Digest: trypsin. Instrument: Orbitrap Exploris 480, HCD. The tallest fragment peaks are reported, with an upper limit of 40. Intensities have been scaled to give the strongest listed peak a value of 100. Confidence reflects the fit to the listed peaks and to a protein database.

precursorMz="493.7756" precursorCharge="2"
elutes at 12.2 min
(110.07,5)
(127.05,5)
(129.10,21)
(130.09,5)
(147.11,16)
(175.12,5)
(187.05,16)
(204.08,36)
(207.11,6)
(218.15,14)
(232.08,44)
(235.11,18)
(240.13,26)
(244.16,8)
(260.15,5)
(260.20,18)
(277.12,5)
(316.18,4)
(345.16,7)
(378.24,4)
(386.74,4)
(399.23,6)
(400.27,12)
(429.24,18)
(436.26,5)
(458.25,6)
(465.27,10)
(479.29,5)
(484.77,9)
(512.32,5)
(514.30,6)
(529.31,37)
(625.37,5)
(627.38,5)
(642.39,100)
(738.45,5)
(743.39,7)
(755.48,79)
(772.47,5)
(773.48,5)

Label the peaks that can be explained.
147.11 (y1+), 244.16 (y2+), 400.27 (y3+), 529.31 (y4+), 642.39 (y5+), 755.48 (y6+), 378.24 (y6++), 465.27 (y7++), 232.08 (b2+), 345.16 (b3+), 458.25 (b4+), 743.39 (b6+), 129.10 (y1-H2O+), 130.09 (y1-NH3+), 625.37 (y5-NH3+), 738.45 (y6-NH3+), 204.08 (a2+), 484.77 (precursor-H2O++), 399.23 (int. LER), 512.32 (int. ILER)

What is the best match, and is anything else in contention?
GC(pam)ILERPK
Certainty: fairly confident